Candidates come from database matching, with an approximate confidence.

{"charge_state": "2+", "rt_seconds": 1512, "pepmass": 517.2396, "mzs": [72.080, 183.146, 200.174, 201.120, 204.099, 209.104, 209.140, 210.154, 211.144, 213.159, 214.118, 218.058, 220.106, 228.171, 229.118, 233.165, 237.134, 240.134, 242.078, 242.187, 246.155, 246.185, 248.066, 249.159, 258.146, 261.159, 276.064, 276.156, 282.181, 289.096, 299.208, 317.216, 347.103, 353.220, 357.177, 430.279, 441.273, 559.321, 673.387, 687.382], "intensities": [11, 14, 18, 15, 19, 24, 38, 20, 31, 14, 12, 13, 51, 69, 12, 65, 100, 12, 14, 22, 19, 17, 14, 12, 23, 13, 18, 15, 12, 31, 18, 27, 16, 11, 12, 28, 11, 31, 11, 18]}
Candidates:
1. ADC[+57.0215]GAEALAR	fair
Precursor neutral mass: 1032.465 Da
Peaks accounted for:
246.155: y2+
347.103: b3+
430.279: y4+
559.321: y5+
687.382: y7+

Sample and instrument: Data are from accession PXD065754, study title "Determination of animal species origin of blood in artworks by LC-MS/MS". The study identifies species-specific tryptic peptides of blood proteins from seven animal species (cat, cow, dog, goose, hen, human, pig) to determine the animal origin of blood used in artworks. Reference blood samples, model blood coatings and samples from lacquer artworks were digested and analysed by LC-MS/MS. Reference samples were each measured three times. Sample conditions: extract: tryptic peptide digest. Digestion: trypsin. The spectra were recorded on timsTOF HT.